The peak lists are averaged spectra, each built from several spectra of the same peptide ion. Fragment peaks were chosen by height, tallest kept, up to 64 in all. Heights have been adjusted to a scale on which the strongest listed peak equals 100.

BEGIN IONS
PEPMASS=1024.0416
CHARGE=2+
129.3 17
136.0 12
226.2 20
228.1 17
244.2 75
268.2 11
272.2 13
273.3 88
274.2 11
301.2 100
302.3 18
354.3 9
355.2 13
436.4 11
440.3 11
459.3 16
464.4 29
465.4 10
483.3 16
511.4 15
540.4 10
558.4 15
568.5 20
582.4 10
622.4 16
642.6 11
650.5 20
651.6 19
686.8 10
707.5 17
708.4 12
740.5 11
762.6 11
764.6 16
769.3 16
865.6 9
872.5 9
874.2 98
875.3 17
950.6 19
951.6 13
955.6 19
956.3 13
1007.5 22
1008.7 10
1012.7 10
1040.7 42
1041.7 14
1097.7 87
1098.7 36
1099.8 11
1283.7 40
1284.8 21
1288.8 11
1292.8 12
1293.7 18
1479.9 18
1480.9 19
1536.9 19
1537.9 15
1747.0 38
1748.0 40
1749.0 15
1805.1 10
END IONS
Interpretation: HYPLGPVWGPAGSAVVSQPK - 99%
Modifications: none
Formula: C96H143N25O25
Calculated mass: 2046.0687 Da
Share of listed intensity explained: 70%
Cleavages seen: 11 of 19
Peak assignments: b2 (301.2) | y18(2+) (874.2) | a2 (273.3) | y12 (1097.7) | y2 (244.2) | y11 (1040.7) | y13 (1283.7) | y18 isotope (1748.0) | y18 (1747.0) | y12 isotope (1098.7) | b9 (1007.5) | y13 isotope (1284.8) | y2-18 (226.2) | b5 (568.5) | y16 (1536.9) | y15 isotope (1480.9) | b8 (950.6) | y19(2+) (955.6) | y15 (1479.9) | y4 (459.3) | a4 (483.3) | b4 (511.4) | y16 isotope (1537.9) | y5 (558.4) | y11 isotope (1041.7) | y3-17 (355.2) | b8 isotope (951.6) | imm. Y (136.0) | y15(2+) (740.5) | y13(2+) (642.6) | b9 isotope (1008.7) | y9 (872.5) | y3-18 (354.3)

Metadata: Sample from Zea mays. Fragmentation technique: HCD. Fragments were measured at unit resolution, so match them within 0.5 m/z.